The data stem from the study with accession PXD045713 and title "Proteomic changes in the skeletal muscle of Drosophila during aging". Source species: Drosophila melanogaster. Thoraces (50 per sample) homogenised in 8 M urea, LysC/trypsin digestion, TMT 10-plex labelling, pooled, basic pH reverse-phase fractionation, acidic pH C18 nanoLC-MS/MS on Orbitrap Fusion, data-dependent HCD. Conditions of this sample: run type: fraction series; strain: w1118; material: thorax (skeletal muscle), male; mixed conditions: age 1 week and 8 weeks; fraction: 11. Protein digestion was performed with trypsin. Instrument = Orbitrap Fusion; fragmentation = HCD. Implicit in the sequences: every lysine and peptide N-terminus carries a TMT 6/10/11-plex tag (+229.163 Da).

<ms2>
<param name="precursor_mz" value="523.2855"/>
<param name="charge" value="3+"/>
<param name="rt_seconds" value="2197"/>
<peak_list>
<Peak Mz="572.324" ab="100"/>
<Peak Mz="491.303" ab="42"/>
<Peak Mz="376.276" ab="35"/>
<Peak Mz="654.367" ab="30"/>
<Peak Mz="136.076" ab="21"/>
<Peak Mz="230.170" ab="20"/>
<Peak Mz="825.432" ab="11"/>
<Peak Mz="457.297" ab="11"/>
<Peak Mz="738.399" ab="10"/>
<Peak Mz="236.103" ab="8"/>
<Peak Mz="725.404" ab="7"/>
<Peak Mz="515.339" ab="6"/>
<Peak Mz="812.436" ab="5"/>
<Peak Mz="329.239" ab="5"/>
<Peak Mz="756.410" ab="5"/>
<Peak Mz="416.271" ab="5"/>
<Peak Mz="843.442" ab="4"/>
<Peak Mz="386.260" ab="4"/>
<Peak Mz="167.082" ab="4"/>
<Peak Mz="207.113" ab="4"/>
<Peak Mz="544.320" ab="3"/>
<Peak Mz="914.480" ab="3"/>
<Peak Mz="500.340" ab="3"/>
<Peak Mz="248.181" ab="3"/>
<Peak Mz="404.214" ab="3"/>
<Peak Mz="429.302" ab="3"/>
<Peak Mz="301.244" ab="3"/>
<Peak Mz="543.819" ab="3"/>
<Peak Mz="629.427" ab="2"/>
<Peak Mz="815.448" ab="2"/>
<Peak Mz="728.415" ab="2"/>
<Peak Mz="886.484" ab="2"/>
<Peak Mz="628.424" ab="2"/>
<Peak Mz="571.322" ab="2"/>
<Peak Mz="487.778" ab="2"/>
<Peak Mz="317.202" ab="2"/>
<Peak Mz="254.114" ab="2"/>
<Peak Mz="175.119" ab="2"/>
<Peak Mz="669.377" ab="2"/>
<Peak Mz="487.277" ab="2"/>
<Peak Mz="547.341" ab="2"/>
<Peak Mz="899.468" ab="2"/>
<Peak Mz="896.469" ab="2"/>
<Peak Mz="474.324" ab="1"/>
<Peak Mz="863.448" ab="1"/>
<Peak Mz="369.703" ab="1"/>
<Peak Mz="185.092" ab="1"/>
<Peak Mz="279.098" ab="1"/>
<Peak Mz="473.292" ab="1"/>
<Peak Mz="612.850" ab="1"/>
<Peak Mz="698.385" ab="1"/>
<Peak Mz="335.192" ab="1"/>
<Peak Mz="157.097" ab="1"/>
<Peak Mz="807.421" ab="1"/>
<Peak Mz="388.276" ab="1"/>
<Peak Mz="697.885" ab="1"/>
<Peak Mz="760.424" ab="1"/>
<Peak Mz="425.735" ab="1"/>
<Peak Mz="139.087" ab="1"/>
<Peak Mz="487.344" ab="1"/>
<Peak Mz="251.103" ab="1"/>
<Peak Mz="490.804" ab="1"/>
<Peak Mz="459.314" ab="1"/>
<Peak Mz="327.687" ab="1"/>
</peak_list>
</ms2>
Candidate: VGADPSSAYDK
Estimated probability: 99%
Close rivals: none in contention
Modifications: only the fixed ones | Elemental formula: C63[13C]8H112N14[15N]2O23 | Calculated monoisotopic mass: 1566.8295 Da | Source protein: LD12946p (MSBP, Q9VXM4) | Protein positions: 5-15 | Organism: Drosophila melanogaster | Precursor neutral mass: 1566.835 Da | Order not fixed by the main ion series: none
Explained peaks:
* 136.076 = imm(Y)
* 157.097 = int PS-CO
* 167.082 = int PS-H2O
* 185.092 = int PS
* 230.170 = intact tag
* 251.103 = int YD-CO
* 279.098 = int YD
* 301.244 = a1
* 327.687 = y3²⁺
* 329.239 = b1
* 376.276 = y1
* 386.260 = b2
* 429.302 = a3
* 457.297 = b3
* 473.292 = y2-H2O
* 491.303 = y2
* 572.324 = b4
* 654.367 = y3
* 669.377 = b5
* 725.404 = y4
* 728.415 = a6
* 738.399 = b6-H2O
* 756.410 = b6
* 812.436 = y5
* 815.448 = a7
* 825.432 = b7-H2O
* 843.442 = b7
* 886.484 = a8
* 896.469 = b8-H2O
* 899.468 = y6
* 914.480 = b8